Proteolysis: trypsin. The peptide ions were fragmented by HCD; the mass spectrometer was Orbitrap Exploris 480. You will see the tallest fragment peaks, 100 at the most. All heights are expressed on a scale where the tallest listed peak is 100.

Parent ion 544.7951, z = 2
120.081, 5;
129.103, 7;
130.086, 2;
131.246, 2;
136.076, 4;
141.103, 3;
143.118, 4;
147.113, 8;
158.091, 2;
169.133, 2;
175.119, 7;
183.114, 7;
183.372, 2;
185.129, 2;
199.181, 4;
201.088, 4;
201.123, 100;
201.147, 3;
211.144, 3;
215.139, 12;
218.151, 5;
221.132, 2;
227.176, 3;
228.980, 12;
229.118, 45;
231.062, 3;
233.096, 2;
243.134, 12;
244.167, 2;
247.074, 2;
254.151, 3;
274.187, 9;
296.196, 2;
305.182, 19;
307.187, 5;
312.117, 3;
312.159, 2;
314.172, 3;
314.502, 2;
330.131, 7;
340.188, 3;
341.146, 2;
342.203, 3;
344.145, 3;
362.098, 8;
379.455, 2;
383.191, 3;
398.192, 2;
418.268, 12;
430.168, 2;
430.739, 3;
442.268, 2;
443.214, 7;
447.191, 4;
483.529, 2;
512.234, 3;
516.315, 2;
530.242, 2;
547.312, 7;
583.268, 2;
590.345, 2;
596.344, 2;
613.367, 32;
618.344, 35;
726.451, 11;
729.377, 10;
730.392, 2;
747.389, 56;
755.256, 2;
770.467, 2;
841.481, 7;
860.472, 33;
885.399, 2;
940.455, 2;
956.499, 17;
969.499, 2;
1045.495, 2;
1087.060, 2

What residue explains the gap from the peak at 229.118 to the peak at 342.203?
Taking the difference yields 113.085, in agreement with leucine or isoleucine (L/I), residue mass 113.084.

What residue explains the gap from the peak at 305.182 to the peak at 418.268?
The gap is 113.086, which matches leucine or isoleucine (L/I), residue mass 113.084.

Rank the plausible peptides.
DLIEAELSAK
Confidence in the match: confident, 99%

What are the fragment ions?
y1-18 = 129.103 | y1-17 = 130.086 | y1 = 147.113 | LI-28 internal = 199.181 | EA internal = 201.088 | a2 = 201.123 | IE-28 internal = 215.139 | y2 = 218.151 | LI internal = 227.176 | b2 = 229.118 | IE internal = 243.134 | y3 = 305.182 | EAE-18 internal = 312.117 | IEA internal = 314.172 | EAE internal = 330.131 | b3 = 342.203 | y4 = 418.268 | y8(2+) = 430.739 | IEAE internal = 443.214 | y5 = 547.312 | y6 = 618.344 | y7-18 = 729.377 | y7 = 747.389 | y8 = 860.472

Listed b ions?
b2 and b3.

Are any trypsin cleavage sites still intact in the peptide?
Missed cleavages: none.